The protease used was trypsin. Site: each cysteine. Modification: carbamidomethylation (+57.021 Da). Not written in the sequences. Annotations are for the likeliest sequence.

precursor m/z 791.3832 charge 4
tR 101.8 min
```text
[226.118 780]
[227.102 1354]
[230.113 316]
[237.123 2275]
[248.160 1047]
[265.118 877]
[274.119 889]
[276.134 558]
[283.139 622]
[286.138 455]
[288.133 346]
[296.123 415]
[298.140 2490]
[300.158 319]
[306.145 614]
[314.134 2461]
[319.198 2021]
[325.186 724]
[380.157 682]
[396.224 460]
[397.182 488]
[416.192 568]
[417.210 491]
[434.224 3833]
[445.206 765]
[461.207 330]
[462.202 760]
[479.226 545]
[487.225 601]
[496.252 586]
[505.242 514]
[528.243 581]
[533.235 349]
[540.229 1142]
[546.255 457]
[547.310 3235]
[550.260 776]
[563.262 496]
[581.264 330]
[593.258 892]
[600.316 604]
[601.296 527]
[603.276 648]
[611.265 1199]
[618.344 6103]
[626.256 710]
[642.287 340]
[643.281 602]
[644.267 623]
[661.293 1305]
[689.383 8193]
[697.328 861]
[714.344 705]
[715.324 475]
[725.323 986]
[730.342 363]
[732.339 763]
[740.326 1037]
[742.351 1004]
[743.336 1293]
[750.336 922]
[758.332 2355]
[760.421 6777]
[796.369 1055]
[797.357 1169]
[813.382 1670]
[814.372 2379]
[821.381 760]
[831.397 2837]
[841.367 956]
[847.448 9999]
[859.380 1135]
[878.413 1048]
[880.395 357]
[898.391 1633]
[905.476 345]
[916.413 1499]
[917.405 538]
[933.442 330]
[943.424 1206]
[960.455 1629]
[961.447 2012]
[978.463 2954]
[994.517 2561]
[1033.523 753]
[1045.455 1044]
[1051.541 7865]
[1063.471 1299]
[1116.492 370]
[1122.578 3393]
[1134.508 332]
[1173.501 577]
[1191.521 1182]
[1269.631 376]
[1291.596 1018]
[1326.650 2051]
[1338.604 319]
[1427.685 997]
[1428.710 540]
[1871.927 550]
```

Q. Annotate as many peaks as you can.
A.
y9: 847.448
y7: 689.383
y11: 1051.541
y8: 760.421
y6: 618.344
y4: 434.224
y12: 1122.578
y5: 547.310
b9: 978.463
b8: 831.397
y10: 994.517
internal PEA: 298.140
internal PDT: 314.134
b8-17: 814.372
a2: 237.123
y3: 319.198
b9-17: 961.447
b8-18: 813.382
b9-18: 960.455
internal PE: 227.102
b6: 661.293
b7-17: 743.336
internal PDTPEA: 611.265
internal PDTPE: 540.229
y2: 248.160
b12: 1291.596
b7-18: 742.351
b2: 265.118
internal PQ: 226.118
internal PEAF: 445.206
y11-18: 1033.523
internal PQV: 325.186
internal PEAFTG: 603.276
b6-17: 644.267
internal GPQ: 283.139
internal FTG: 306.145
b6-18: 643.281
internal GFA: 276.134
y19: 1871.927
a5: 505.242
internal NGPQ: 397.182
internal PQVA: 396.224
internal PEAFT: 546.255
internal PDT-18: 296.123
b5: 533.235
internal FTG-18: 288.133
internal AID: 300.158
internal SAA: 230.113

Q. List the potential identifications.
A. TYNGPQVAFPDTPEAFTGFAGFSAAAIDATK
Confidence: almost certain
Other contenders: none

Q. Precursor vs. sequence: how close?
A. The deviation from the calculated m/z of 791.3818 is +1.7 ppm.

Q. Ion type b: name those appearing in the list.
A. b2, b5, b6, b8, b9 and b12.

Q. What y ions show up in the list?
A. y2, y3, y4, y5, y6, y7, y8, y9, y10, y11, y12 and y19.

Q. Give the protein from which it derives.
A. Uncharacterized protein (SMACR_04420, A0A8S8ZRA8), residues 116 to 146.